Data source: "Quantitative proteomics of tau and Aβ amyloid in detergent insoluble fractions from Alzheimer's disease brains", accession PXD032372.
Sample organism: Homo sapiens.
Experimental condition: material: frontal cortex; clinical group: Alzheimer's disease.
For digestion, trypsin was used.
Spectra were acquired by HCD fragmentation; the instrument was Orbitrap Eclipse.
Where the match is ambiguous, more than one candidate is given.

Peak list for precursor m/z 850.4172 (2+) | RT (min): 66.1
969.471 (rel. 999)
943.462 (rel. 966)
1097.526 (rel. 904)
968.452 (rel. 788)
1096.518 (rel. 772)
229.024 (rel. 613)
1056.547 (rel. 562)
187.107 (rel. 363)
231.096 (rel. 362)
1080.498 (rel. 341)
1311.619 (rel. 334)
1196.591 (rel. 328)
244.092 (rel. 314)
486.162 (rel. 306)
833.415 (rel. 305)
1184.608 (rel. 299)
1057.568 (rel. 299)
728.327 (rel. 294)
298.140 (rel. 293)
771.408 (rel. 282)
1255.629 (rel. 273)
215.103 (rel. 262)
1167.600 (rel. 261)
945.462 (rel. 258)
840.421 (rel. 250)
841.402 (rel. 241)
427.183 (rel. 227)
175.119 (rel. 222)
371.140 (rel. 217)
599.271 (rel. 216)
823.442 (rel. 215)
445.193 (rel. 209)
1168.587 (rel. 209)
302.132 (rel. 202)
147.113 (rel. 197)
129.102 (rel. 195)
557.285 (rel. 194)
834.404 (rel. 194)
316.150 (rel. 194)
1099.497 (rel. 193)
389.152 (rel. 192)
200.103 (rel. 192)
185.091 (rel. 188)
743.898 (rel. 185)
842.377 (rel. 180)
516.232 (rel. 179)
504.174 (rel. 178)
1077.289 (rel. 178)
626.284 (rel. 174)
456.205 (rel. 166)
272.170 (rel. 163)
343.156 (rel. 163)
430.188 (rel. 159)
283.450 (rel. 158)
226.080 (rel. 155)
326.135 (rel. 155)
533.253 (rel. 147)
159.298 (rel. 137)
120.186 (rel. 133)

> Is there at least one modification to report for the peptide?
Yes. The peptide carries the following: carbamidomethylation on C12.

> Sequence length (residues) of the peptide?
It contains 15 residues.

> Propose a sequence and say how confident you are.
1. DVTEAQIGDTLC[Carbamidomethyl]LHK	confident, 99%

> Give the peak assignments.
{"y(1)": 147.113, "y(4)": 557.285, "y(6)": 771.408, "y(8)": 943.462, "y(9)": 1056.547, "y(10)": 1184.608, "y(11)": 1255.629, "b(2)": 215.103, "b(3)": 316.150, "b(4)": 445.193, "b(5)": 516.232, "y(1)-H2O": 129.102, "y(10)-NH3": 1167.600, "b(3)-H2O": 298.140, "b(4)-H2O": 427.183, "b(6)-H2O": 626.284, "a(2)": 187.107, "prec-H2O 2+": 841.402, "TEA internal": 302.132}

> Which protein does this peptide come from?
Translation factor GUF1, mitochondrial (GUF1, Q8N442), residues 327 to 341.

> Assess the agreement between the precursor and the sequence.
That is an error of -2.8 ppm, since the calculated m/z is 850.4196.

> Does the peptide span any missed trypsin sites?
No site was missed.

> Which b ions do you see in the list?
b2, b3, b4 and b5.